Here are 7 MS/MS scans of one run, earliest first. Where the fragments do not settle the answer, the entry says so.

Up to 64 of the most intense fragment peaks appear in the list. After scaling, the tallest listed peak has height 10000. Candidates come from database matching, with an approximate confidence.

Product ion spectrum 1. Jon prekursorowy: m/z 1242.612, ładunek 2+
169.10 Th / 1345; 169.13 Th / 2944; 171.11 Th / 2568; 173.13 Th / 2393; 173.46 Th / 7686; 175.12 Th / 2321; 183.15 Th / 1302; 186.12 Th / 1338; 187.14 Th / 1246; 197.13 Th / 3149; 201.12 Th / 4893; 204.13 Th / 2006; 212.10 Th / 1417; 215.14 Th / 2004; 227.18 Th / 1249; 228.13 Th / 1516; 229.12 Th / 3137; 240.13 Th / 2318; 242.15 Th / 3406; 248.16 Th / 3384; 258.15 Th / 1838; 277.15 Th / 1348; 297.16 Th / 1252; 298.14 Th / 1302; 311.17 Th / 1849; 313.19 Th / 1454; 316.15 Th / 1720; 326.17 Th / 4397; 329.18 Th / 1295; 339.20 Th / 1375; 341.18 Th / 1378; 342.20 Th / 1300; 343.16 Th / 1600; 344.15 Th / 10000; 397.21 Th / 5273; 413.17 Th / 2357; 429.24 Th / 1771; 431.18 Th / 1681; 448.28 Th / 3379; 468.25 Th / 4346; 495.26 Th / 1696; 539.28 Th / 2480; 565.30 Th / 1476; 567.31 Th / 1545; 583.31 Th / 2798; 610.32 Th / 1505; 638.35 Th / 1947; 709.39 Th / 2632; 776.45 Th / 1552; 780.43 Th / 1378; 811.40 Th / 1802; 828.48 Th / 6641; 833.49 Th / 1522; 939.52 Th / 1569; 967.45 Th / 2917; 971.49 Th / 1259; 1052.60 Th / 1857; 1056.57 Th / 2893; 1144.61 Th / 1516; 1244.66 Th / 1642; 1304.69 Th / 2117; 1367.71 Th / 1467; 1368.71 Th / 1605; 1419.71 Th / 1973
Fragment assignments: 344.15 (b3) | 201.12 (a2) | 248.16 (y2) | 448.28 (y4) | 229.12 (b2) | 1304.69 (y11) | 1419.71 (y12) | 1052.60 (y9) | 311.17 (internal-TNL-H2O) | 316.15 (a3) | 431.18 (internal-DDIS) | 939.52 (y8) | 776.45 (y7) | 329.18 (internal-TNL)
Assignment: IDDISYGSTIDHDLYTNLSLTK
Reliability: 0.90
Next best: -

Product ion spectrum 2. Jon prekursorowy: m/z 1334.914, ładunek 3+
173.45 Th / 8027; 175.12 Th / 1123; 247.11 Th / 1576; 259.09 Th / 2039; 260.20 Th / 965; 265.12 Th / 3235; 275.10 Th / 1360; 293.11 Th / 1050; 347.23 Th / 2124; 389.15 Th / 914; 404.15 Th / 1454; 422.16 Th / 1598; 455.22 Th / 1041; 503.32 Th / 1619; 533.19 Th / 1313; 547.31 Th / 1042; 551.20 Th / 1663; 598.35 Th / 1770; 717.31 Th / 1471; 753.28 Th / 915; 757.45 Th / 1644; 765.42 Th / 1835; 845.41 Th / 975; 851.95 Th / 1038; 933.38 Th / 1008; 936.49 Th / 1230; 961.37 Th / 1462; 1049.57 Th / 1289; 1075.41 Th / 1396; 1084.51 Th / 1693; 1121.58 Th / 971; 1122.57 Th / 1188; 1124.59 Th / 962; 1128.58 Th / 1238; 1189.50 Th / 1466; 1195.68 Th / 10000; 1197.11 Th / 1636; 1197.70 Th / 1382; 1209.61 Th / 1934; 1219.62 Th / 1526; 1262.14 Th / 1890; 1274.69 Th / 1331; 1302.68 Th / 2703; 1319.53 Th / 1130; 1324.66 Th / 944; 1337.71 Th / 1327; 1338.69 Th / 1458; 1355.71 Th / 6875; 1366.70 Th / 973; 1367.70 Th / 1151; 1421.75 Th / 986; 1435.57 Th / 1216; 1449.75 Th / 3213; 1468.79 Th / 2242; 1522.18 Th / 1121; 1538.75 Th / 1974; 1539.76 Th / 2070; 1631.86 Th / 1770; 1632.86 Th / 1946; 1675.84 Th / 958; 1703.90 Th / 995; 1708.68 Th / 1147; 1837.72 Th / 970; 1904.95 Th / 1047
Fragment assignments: 1195.68 (y11) | 1355.71 (y12) | 265.12 (a2) | 1468.79 (y13) | 347.23 (y3) | 259.09 (internal-EE) | 1632.86 (y14 13C) | 598.35 (y11 2+) | 1631.86 (y14) | 551.20 (b4) | 757.45 (y7) | 422.16 (b3) | 961.37 (b8) | 1338.69 (y12-NH3) | 404.15 (b3-H2O) | 1075.41 (b9) | 275.10 (b2-H2O) | 1337.71 (y12-H2O) | 533.19 (b4-H2O) | 1319.53 (b11) | 293.11 (b2) | 547.31 (y5) | 851.95 (y15 2+) | 933.38 (a8) | 260.20 (y2) | 753.28 (b6) | 389.15 (internal-DC[Carbamidomethyl]I)
Assignment: EYEEMAAHNLMDC[Carbamidomethyl]IEC[Carbamidomethyl]GSC[Carbamidomethyl]AYIC[Carbamidomethyl]PANRPLAESIK
Reliability: 0.90
Next best: -

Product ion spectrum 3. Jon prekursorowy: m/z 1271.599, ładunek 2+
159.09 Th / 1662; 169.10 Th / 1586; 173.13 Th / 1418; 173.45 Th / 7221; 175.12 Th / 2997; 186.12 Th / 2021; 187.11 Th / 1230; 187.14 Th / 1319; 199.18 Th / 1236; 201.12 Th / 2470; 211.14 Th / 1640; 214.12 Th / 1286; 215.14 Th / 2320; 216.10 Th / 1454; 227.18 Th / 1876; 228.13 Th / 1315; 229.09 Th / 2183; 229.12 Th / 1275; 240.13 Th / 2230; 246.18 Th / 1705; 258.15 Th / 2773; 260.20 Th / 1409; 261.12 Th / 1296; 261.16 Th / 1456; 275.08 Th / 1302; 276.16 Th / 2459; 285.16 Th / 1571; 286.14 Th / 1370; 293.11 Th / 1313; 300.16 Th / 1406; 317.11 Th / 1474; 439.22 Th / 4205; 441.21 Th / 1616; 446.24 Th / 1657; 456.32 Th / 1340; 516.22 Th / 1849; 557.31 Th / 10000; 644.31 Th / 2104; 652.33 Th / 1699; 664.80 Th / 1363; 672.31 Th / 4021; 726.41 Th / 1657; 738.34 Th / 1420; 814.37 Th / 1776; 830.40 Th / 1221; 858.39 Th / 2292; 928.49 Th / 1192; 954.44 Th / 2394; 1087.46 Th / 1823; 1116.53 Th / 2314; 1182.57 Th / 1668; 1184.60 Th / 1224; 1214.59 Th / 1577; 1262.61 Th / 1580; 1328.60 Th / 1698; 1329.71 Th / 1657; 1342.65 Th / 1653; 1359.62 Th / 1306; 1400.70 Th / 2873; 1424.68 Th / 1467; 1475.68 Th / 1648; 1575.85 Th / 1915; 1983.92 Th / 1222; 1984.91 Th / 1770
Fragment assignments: 439.22 (y3) | 672.31 (b6) | 258.15 (y2-H2O) | 276.16 (y2) | 954.44 (y8) | 858.39 (b7) | 644.31 (a6) | 1087.46 (b9) | 652.33 (y5) | 1328.60 (b12) | 159.09 (Imm-W) | 1342.65 (y12) | 1475.68 (b13) | 1214.59 (y10) | 738.34 (b13 2+) | 286.14 (internal-DLG) | 664.80 (b12 2+) | 830.40 (a7)
Assignment: KYDAGHWNDLGAFLGMNNVYEK
Reliability: 0.90
Next best: -

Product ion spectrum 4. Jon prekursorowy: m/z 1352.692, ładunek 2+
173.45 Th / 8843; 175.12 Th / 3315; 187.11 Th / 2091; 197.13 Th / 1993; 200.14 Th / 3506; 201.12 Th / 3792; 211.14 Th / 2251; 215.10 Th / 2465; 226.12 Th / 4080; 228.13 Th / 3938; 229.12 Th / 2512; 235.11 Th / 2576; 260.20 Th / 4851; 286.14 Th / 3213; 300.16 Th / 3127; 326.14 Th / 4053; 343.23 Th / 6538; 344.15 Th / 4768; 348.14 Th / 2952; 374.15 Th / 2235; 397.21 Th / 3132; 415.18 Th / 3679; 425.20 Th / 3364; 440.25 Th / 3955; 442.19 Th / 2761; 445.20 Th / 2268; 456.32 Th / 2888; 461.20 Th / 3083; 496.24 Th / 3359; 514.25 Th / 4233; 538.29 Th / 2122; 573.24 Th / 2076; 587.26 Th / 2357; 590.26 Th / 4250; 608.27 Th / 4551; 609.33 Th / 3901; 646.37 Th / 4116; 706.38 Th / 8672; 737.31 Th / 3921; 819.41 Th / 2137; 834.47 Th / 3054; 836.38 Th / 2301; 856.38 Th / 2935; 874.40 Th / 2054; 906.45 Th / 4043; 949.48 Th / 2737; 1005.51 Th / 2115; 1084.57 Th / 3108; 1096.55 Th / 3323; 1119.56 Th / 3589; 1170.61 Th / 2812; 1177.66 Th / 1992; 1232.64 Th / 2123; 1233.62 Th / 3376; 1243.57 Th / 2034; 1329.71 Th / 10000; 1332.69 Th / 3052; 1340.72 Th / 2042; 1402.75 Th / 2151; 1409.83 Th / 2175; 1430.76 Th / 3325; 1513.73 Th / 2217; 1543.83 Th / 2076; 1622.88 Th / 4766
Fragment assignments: 706.38 (y6) | 1622.88 (y14) | 609.33 (y5) | 1084.57 (y9) | 834.47 (y7)
Assignment: RDYELYLEPTLQVSYKPTDFVK
Reliability: 0.60
Next best: -

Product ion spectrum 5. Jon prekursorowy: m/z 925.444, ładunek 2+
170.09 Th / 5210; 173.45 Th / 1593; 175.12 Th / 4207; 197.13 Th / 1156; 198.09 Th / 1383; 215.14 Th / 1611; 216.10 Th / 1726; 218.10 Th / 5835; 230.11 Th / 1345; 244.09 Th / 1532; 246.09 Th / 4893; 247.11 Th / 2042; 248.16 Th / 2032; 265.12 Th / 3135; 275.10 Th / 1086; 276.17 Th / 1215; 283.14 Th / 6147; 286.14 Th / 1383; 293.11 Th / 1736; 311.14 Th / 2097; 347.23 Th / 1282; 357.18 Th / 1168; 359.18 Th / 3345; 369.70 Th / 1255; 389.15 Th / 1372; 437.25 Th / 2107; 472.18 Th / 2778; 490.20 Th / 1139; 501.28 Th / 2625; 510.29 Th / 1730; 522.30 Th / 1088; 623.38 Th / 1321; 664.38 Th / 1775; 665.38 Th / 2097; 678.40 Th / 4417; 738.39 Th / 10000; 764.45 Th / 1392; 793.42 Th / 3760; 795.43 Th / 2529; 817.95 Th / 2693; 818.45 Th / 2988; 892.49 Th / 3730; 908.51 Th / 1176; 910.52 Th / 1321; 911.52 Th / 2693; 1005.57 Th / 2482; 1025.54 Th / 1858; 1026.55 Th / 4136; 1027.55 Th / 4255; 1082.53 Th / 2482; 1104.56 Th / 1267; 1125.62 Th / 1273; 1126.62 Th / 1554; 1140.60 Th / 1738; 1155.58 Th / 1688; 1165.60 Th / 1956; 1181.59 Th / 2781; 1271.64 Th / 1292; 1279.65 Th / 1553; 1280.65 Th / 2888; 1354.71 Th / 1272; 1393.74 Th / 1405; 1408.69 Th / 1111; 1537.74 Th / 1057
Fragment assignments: 265.12 (a2) | 795.43 (y7) | 248.16 (y2) | 1140.60 (y10) | 293.11 (b2) | 510.29 (y4) | 286.14 (internal-IGD) | 389.15 (b3-H2O) | 623.38 (y5) | 1271.64 (y11) | 347.23 (y3) | 908.51 (y8) | 490.20 (b4-H2O) | 275.10 (b2-H2O)
Assignment: EYNTAMTMIGDLYVTK
Reliability: 0.99
Next best: -

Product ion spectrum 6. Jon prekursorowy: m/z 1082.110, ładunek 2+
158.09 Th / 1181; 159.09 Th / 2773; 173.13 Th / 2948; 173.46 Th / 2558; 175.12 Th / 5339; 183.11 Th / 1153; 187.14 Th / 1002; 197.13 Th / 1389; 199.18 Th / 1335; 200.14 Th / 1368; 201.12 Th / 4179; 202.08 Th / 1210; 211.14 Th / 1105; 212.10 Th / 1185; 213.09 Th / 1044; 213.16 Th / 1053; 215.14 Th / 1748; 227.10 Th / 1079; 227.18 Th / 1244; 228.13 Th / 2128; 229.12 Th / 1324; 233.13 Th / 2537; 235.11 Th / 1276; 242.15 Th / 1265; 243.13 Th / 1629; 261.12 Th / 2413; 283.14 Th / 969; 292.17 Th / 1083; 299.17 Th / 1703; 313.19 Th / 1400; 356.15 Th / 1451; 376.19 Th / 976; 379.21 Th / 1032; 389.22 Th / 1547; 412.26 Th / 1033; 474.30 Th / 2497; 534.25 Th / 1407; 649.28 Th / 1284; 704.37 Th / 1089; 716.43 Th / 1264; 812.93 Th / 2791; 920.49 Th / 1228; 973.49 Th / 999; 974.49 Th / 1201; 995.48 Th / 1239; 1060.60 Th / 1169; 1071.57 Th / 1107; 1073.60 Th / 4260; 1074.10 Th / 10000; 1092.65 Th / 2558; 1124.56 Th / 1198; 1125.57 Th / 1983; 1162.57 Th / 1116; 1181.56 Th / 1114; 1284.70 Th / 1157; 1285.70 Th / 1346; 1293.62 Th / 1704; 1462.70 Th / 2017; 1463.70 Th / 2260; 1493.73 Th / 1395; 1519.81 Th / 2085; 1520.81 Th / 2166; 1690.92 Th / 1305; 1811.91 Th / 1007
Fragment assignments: 1074.10 (p-NH3 2+ 13C) | 175.12 (y1) | 1073.60 (p-NH3 2+) | 1092.65 (b10) | 474.30 (y4) | 1285.70 (y11) | 716.43 (y6) | 158.09 (y1-NH3) | 1071.57 (y9)
Assignment: RGPLNIQVTLPEEIEISVR
Reliability: 0.90
Next best: -

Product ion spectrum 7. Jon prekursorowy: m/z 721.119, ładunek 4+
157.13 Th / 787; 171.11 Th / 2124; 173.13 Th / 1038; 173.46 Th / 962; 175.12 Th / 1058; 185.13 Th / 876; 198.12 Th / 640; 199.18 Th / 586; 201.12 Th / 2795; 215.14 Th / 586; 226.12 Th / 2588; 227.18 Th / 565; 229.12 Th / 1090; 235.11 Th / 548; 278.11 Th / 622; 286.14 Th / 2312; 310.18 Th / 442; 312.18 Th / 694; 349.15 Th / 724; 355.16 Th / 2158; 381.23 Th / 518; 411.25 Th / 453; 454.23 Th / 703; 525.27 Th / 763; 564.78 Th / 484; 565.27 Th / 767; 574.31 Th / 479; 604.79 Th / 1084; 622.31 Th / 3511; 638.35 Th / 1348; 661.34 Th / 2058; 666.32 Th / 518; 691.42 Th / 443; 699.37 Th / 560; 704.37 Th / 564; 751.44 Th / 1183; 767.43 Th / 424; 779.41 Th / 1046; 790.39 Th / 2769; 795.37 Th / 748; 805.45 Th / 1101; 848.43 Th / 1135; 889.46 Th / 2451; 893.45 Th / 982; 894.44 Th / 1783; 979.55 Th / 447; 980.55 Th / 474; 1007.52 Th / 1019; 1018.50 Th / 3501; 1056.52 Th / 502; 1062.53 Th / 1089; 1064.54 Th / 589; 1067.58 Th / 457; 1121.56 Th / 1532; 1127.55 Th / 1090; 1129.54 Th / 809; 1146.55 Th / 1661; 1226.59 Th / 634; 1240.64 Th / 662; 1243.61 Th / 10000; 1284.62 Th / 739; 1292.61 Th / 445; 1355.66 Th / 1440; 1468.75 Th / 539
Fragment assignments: 1243.61 (y10) | 622.31 (y10 2+) | 1018.50 (y8) | 201.12 (internal-LS) | 790.39 (y6) | 226.12 (internal-PQ) | 889.46 (y7) | 286.14 (b3) | 355.16 (internal-PQE) | 171.11 (b2) | 661.34 (y5) | 1146.55 (y9) | 229.12 (internal-ID) | 1062.53 (y18-NH3 2+) | 175.12 (y1) | 173.13 (internal-LS-CO) | 185.13 (internal-AI) | 1129.54 (y9-NH3) | 157.13 (internal-AI-CO) | 565.27 (y9-NH3 2+) | 349.15 (internal-NYA) | 454.23 (internal-PQEV) | 312.18 (y2) | 198.12 (internal-PQ-CO) | 1226.59 (y10-NH3) | 278.11 (internal-NY) | 1064.54 (b10) | 235.11 (internal-YA) | 564.78 (y9-H2O 2+) | 574.31 (y4) | 411.25 (y3)
Assignment: GIDINDLSHVINYAIPQEVESYVHR
Reliability: 0.99
Next best: -

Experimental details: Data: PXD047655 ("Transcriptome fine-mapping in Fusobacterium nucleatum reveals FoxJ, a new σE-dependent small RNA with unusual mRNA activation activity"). The sample is from Fusobacterium nucleatum subsp. nucleatum ATCC 23726. Sample conditions: strain: ATCC 23726; material: cells; genome: NZ_CP028109.1. The protein sample was treated with trypsin for digestion. MS2 spectra: HCD, acquired on Orbitrap Fusion.